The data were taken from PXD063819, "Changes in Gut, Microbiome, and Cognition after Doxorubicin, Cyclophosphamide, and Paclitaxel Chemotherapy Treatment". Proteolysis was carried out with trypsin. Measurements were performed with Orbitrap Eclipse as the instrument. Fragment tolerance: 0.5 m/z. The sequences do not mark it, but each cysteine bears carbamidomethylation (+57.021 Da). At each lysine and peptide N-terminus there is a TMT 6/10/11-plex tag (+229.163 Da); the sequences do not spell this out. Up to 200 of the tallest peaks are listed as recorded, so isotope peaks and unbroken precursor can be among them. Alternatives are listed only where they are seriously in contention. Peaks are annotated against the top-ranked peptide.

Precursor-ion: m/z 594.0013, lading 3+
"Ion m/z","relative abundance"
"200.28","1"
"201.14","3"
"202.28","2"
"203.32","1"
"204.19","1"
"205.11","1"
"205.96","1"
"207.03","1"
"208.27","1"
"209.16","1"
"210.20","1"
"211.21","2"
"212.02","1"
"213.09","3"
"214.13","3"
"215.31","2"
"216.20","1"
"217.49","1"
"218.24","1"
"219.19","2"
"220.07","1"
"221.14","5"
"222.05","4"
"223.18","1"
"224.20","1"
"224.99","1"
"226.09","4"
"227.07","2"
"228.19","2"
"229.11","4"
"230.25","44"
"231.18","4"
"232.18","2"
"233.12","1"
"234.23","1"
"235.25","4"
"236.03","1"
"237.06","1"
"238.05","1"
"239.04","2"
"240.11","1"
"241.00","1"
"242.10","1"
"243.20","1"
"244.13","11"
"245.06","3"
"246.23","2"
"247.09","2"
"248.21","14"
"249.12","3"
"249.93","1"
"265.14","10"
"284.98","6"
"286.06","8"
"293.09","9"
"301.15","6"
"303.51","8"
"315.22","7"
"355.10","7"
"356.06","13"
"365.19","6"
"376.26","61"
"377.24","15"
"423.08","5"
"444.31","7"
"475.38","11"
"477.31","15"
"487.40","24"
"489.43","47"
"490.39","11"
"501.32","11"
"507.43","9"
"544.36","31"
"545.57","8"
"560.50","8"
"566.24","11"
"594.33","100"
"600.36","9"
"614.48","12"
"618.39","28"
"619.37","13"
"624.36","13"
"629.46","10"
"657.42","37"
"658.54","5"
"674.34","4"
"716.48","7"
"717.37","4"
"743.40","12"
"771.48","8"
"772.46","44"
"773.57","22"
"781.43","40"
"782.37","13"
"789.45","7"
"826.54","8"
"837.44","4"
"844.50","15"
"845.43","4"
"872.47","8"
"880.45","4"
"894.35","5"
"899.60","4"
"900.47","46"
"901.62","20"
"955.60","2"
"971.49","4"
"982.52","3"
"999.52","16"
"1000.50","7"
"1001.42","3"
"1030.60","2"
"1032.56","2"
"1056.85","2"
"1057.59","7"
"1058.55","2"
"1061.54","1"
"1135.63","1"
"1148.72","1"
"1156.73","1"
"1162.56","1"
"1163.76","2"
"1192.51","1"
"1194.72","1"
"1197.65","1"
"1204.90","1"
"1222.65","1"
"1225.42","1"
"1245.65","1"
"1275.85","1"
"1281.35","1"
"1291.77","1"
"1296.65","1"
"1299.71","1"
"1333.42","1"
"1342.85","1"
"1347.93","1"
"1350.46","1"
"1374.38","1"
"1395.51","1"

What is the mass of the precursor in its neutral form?
Evaluating 3 × (m/z − 1.00728) gives 1778.982 Da.

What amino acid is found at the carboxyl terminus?
That is lysine (K).

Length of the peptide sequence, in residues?
12 residues in total.

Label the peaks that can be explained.
244.13 = b3 2+, 301.15 = b1, 376.26 = y1, 377.24 = y1 isotope, 487.40 = b3, 489.43 = y2, 490.39 = y2 isotope, 544.36 = b4, 600.36 = y3-H2O, 618.39 = y3, 619.37 = y3 isotope, 657.42 = b5, 658.54 = b5 isotope, 772.46 = b6, 773.57 = b6 isotope, 781.43 = y4, 782.37 = y4 isotope, 880.45 = y5, 900.47 = b7, 901.62 = b7 isotope, 982.52 = b8-NH3, 999.52 = b8, 1000.50 = b8 isotope, 1162.56 = b9, 1291.77 = b10

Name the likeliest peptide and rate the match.
1. AGEGLDQVYELK [almost certain, 99%]

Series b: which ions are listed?
b1, b3, b4, b5, b6, b7, b8, b9 and b10.